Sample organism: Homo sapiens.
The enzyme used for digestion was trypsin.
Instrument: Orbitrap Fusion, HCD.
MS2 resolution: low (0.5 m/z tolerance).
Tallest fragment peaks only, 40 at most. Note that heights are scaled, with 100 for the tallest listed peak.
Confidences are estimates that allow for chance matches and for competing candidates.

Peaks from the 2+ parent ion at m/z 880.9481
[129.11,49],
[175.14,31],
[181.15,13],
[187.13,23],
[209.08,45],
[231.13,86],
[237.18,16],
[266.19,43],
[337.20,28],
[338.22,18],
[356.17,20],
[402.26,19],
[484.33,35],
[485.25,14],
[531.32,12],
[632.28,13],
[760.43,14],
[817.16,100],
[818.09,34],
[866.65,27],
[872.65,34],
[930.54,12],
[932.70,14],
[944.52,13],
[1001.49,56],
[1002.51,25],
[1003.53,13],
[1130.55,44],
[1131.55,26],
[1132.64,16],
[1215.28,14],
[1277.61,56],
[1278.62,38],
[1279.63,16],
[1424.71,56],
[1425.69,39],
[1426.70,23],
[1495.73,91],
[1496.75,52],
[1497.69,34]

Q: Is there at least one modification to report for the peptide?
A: No, none.

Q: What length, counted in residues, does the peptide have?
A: 14 amino acid residues.

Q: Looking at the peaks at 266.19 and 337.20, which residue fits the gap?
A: The observed gap, 71.01, agrees with the residue mass of alanine (A), 71.04.

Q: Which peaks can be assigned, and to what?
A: y1 (175.14) | y3 (402.26) | y4 (531.32) | y7 (944.52) | y8 (1001.49) | y9 (1130.55) | y10 (1277.61) | y11 (1424.71) | y12 (1495.73) | y13(2+) (817.16) | b2 (266.19) | b3 (337.20) | b4 (484.33) | b6 (760.43) | b8 (930.54) | b4 iso1 (485.25) | y8 iso1 (1002.51) | y9 iso1 (1131.55) | y10 iso1 (1278.62) | y11 iso1 (1425.69) | y12 iso1 (1496.75)

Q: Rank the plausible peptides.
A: KHAFFEGLNWENIR (secure, 99%)

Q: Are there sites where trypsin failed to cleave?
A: The chain stayed uncut after K1, which makes 1.

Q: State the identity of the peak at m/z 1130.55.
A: The ion y9 accounts for m/z 1130.55: the last 9 residues (EGLNWENIR), charge 1+.